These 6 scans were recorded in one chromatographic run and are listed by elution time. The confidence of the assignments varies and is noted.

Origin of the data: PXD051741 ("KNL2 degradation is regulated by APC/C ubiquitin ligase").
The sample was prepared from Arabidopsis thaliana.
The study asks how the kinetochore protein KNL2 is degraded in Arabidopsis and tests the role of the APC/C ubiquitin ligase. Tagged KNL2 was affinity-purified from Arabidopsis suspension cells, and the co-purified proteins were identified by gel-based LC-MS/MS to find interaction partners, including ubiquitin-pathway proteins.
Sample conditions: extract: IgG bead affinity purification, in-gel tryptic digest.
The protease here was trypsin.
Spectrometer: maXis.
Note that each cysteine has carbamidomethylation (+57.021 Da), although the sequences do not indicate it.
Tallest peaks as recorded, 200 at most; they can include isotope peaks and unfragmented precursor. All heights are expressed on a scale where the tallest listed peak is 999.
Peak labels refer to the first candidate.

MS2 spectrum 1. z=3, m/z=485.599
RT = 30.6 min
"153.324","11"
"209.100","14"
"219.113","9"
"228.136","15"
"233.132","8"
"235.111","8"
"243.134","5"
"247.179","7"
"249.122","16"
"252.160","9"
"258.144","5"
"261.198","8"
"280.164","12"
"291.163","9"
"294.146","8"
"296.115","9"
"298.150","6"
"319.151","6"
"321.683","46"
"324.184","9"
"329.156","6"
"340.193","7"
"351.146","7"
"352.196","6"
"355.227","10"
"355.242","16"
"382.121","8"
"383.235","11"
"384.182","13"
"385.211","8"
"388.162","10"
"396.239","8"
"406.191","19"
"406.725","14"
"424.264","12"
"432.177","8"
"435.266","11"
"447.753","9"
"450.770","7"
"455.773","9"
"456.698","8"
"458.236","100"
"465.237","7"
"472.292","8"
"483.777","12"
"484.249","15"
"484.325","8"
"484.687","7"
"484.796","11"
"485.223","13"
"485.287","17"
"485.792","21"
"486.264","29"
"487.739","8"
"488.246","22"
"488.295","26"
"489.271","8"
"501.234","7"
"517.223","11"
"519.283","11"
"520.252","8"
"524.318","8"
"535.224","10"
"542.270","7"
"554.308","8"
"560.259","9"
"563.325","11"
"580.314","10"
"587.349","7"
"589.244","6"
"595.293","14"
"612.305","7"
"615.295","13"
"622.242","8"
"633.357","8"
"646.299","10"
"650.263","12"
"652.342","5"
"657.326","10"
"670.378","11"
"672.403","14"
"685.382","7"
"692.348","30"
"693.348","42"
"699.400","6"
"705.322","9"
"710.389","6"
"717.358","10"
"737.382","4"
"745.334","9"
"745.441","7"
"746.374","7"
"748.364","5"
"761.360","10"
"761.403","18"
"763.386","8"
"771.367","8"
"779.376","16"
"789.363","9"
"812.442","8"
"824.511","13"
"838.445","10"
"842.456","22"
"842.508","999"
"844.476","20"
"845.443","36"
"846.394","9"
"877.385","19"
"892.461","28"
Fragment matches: 458.236 (y4), 595.293 (y5 +H), 298.150 (y5++), 692.348 (y6 +P), 779.376 (y7 +S), 892.461 (y8 +L), 209.100 (b2 +AH), 435.266 (b4 +LL), 563.325 (b5 +Q), 761.360 (y7-H2O), 745.441 (b7-H2O)
Interpretation: AHLLQLSPHPEGR (fairly confident)

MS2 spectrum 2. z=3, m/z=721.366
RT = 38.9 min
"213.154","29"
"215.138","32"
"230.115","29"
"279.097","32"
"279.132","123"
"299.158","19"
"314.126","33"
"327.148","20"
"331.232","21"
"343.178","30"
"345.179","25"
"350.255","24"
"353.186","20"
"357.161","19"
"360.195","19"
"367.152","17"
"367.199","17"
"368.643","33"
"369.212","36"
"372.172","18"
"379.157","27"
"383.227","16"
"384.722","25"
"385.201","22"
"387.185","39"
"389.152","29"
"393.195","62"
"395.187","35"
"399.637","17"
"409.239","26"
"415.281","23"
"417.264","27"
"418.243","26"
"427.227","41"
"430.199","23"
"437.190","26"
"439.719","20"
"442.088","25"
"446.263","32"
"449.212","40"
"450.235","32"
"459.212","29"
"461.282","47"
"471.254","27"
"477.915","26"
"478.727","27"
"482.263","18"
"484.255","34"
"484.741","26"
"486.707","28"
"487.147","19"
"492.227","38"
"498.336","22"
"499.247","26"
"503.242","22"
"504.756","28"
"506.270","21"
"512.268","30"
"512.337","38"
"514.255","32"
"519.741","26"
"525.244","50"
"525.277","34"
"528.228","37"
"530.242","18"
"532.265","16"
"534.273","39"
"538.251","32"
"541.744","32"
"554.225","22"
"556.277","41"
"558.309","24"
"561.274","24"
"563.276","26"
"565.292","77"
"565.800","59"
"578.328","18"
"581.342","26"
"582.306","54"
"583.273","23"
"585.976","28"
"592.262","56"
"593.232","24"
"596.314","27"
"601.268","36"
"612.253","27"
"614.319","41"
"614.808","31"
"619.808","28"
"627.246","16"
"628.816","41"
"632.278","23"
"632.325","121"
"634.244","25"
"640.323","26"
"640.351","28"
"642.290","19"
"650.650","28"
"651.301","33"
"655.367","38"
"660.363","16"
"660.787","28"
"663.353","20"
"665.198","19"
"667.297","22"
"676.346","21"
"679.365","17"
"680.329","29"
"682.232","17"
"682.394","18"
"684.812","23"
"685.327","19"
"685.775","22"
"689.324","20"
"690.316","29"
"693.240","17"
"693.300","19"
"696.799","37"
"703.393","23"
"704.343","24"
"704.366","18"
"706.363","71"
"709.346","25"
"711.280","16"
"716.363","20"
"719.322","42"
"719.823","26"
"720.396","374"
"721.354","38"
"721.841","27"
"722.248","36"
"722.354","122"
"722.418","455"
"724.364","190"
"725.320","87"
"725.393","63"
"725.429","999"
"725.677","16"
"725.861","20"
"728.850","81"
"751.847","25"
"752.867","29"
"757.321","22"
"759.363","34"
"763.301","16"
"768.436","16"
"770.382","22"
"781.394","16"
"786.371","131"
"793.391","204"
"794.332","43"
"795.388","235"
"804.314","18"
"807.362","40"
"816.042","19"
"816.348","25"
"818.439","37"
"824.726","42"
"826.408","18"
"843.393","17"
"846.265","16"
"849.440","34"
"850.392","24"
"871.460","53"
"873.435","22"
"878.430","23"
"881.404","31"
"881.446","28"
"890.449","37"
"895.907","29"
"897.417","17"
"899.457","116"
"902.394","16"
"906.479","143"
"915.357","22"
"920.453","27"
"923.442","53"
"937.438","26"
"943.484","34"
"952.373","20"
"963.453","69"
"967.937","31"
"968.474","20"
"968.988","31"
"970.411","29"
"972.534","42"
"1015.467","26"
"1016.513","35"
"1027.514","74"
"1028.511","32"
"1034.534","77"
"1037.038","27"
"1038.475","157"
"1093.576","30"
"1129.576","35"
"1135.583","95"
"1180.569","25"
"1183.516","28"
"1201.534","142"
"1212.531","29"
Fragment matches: 492.227 (y4), 706.363 (y6 +TL), 793.391 (y7 +S), 906.479 (y8 +I), 1034.534 (y9 +Q), 1135.583 (y10 +T), 632.325 (y11++ +Q), 614.319 (b5), 786.371 (b7 +N(deam)G), 899.457 (b8 +L), 450.235 (b8++), 1027.514 (b9 +Q), 514.255 (b9++), 628.816 (b11++ +TQ), 345.179 (y3-H2O), 689.324 (y6-NH3), 1016.513 (y9-H2O), 596.314 (b5-H2O), 299.158 (b5-NH3++), 881.446 (b8-H2O), 556.277 (b10-NH3++), 619.808 (b11-H2O++), 676.346 (b12-H2O++), 770.382 (b14-H2O++), 871.460 (a8), 387.185 (int TN(deam)GL), 471.254 (int LQTQ), 1028.511 (b9 13C)
Interpretation: LRNETN(deam)GLQTQISTLETDK (fairly confident)

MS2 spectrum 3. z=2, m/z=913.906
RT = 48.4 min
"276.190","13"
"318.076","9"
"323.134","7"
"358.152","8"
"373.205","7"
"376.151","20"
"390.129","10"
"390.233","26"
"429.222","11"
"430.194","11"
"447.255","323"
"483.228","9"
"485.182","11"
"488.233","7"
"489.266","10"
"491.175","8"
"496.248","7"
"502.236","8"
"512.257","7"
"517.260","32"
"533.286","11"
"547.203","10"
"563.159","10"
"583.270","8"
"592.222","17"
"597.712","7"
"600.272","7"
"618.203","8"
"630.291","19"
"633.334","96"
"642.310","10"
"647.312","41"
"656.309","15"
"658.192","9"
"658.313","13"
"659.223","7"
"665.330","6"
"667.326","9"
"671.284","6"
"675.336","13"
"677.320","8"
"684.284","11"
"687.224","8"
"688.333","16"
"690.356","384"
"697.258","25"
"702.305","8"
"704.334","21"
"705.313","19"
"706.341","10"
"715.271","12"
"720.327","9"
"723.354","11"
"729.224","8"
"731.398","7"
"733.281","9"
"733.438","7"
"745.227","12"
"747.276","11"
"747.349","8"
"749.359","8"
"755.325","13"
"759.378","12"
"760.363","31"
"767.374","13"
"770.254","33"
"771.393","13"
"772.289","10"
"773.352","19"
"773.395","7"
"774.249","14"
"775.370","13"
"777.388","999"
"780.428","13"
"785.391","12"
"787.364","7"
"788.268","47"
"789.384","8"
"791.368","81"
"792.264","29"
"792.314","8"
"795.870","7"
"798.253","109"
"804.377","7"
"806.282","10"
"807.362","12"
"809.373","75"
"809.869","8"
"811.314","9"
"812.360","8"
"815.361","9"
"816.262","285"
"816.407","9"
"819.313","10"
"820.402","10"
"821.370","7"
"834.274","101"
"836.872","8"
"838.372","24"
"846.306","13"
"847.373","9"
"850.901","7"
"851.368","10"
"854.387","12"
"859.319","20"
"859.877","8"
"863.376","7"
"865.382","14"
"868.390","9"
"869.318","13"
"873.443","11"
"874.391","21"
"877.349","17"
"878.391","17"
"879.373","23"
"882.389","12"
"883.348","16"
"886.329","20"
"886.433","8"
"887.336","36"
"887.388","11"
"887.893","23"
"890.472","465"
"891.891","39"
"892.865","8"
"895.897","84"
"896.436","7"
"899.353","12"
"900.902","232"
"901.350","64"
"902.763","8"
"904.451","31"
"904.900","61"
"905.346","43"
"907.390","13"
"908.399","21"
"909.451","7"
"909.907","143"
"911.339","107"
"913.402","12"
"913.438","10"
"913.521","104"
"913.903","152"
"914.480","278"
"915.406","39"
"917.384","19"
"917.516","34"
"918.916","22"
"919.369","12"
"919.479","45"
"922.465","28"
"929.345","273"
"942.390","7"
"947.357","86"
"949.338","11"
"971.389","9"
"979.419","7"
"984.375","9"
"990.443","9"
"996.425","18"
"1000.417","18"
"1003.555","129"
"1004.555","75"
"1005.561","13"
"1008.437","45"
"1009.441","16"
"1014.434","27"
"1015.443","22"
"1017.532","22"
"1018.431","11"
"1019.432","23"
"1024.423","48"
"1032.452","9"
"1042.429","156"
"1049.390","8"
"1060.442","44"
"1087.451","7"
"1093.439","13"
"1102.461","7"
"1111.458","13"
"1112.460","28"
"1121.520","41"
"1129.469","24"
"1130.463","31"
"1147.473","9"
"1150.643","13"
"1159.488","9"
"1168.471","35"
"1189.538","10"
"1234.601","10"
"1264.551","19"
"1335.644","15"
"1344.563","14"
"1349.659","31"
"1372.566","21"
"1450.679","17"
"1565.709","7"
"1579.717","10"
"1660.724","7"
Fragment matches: no ion series assigned
Interpretation: unknown

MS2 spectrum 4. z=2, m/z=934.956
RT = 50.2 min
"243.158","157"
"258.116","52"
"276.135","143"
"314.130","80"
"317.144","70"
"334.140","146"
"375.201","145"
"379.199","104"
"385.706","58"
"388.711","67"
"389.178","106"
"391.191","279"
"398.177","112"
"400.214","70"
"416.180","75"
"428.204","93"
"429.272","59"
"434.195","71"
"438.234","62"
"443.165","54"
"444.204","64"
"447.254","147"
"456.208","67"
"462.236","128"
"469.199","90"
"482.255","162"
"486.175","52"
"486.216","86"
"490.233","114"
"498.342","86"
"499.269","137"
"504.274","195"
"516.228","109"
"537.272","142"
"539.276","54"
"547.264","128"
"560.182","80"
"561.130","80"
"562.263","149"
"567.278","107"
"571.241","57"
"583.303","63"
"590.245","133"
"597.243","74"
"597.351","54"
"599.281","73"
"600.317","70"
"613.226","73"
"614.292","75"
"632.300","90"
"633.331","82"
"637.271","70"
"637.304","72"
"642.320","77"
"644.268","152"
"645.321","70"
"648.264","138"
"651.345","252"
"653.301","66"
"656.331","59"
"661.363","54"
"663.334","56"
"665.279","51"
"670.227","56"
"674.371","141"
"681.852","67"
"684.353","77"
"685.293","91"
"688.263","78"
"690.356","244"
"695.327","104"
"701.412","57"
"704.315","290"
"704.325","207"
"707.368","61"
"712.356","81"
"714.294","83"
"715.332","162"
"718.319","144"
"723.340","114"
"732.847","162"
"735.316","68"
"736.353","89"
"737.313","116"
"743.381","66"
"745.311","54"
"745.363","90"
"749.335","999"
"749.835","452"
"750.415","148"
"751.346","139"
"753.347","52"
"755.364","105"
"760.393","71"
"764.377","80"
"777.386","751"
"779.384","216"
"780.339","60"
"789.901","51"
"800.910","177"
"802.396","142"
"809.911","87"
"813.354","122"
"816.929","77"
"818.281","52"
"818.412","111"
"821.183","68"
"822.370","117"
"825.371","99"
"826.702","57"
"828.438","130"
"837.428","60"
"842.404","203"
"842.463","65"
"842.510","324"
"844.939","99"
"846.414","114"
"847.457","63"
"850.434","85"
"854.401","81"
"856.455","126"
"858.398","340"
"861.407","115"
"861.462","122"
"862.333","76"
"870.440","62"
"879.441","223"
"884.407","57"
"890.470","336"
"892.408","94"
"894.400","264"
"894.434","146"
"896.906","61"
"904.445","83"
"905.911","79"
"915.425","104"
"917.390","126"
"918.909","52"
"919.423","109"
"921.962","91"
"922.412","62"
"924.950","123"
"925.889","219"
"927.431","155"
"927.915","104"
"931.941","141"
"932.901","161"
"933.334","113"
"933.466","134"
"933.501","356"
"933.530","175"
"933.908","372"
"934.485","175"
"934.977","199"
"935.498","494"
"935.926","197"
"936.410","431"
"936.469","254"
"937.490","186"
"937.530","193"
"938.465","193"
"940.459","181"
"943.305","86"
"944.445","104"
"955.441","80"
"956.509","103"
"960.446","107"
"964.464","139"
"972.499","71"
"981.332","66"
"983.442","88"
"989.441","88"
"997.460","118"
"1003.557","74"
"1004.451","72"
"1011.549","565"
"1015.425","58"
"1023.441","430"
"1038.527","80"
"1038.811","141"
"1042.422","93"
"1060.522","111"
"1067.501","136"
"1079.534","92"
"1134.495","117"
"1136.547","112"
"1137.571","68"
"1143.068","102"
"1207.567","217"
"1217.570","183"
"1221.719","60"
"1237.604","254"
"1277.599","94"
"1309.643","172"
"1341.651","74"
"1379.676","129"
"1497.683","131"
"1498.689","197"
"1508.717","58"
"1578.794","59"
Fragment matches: 391.191 (y3 +DTR), 504.274 (y4 +L), 651.345 (y5 +F), 750.415 (y6 +V), 879.441 (y7 +E), 1136.547 (y9 +QE), 1237.604 (y10 +T), 1379.676 (y12 +AA), 690.356 (y12++), 490.233 (b4), 632.300 (b6 +AA), 861.407 (b8 +TQ), 633.331 (y5-H2O), 745.363 (y13-H2O++), 614.292 (b6-H2O), 715.332 (b7-H2O), 462.236 (a4)
Interpretation: VFDQAATQEEVFLDTR (fairly confident)

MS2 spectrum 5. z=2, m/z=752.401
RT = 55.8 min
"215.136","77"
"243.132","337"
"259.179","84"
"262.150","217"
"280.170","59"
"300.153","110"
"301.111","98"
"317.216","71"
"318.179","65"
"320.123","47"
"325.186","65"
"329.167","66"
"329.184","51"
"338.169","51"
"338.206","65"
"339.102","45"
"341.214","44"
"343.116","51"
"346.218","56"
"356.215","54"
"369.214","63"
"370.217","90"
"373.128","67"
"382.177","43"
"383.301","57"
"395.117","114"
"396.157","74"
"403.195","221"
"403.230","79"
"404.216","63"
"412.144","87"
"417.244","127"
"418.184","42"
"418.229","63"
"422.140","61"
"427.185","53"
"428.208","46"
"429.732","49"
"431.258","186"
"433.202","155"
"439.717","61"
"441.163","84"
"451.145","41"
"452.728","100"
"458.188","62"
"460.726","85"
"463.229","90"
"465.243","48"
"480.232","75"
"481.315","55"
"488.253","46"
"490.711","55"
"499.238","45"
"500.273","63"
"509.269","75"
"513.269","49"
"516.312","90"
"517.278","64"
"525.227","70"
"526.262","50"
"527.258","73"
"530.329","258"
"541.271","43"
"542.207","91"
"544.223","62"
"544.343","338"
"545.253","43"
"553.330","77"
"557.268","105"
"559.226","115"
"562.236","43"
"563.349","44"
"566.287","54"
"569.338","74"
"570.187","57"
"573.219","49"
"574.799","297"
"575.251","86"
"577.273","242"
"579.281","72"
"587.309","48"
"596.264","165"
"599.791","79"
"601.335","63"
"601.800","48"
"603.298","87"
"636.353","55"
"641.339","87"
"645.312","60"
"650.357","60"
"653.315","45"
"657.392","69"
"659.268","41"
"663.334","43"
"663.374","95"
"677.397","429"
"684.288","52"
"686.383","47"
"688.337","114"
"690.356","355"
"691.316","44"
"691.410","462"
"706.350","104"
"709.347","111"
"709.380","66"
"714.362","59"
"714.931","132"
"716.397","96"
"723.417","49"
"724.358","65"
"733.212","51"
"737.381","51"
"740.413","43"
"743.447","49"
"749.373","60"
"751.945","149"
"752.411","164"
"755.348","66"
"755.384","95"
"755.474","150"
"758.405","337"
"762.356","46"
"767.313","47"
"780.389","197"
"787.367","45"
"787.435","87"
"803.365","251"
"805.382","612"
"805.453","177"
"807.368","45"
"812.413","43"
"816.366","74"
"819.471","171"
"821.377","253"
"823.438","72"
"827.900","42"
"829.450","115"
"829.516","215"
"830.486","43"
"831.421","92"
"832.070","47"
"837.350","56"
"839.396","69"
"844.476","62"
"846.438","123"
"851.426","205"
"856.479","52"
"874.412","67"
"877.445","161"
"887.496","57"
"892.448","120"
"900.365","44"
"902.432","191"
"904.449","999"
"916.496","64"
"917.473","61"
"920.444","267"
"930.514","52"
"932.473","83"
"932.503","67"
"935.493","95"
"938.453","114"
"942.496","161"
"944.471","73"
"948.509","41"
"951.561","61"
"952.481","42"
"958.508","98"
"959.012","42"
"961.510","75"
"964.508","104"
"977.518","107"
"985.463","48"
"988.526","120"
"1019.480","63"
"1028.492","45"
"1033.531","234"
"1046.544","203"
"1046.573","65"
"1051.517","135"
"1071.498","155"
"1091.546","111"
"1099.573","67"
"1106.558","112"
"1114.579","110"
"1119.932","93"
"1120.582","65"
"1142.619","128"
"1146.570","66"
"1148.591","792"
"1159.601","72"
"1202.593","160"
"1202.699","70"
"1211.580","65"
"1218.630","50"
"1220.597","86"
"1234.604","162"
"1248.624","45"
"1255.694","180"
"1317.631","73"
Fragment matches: 318.179 (y3 +GNK), 433.202 (y4 +N(deam)), 596.264 (y5 +Y), 709.347 (y6 +I), 780.389 (y7 +A), 851.426 (y8 +A), 964.508 (y9 +L), 1148.591 (y11 +PS), 574.799 (y11++), 243.132 (b2 +EI), 356.215 (b3 +L), 382.177 (y7-NH3++), 1033.531 (y10-H2O), 566.287 (y11-NH3++), 338.206 (b3-H2O), 215.136 (a2)
Interpretation: EILPSLAAIYN(deam)GNK (leaning); EILPSLAAIYNGN(deam)K (doubtful)

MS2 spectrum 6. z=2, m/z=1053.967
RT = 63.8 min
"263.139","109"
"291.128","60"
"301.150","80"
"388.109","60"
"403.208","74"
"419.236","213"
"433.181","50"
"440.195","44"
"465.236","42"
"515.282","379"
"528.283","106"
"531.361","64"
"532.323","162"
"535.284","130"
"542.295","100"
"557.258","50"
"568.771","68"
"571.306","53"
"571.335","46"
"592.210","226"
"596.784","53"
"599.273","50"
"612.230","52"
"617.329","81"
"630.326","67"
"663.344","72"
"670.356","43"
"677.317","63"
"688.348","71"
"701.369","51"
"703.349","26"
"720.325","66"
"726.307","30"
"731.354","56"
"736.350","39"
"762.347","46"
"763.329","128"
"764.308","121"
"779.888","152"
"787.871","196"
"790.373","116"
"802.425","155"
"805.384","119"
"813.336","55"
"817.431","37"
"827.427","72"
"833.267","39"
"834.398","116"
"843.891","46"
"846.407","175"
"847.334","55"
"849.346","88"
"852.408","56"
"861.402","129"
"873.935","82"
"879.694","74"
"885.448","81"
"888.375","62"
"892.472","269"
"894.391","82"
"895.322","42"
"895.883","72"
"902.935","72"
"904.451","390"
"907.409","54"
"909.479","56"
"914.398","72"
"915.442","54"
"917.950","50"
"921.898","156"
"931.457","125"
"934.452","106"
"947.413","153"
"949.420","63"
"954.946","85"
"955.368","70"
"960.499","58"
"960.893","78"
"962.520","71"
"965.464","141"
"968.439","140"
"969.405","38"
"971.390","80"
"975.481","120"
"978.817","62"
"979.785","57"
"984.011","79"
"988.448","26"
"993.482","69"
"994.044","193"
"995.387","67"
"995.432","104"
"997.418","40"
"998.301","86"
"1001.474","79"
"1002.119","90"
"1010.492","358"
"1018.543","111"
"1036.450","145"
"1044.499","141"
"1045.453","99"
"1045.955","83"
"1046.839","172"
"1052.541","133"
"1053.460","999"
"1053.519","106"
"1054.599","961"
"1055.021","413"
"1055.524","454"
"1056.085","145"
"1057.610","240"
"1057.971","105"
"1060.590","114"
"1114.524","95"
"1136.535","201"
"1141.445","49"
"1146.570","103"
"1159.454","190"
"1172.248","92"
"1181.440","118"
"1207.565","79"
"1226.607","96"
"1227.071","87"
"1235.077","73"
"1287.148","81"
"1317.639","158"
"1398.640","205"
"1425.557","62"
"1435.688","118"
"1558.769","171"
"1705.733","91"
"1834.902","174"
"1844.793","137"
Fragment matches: 263.139 (y2 +PF), 419.236 (y3 +R), 532.323 (y4 +L), 892.472 (y7 +SCI), 1136.535 (y9 +DE), 568.771 (y9++), 1398.640 (y11 +DF), 1705.733 (y13 +FC), 947.413 (y15++ +ST), 301.150 (b3 +VNS), 971.390 (b8), 1844.793 (b15), 995.432 (y16-H2O++), 914.398 (b15-NH3++), 1045.453 (precursor-NH3++), 1045.955 (precursor-NH3++ 13C)
Interpretation: VNSTFCDFDESCILRPF (confident)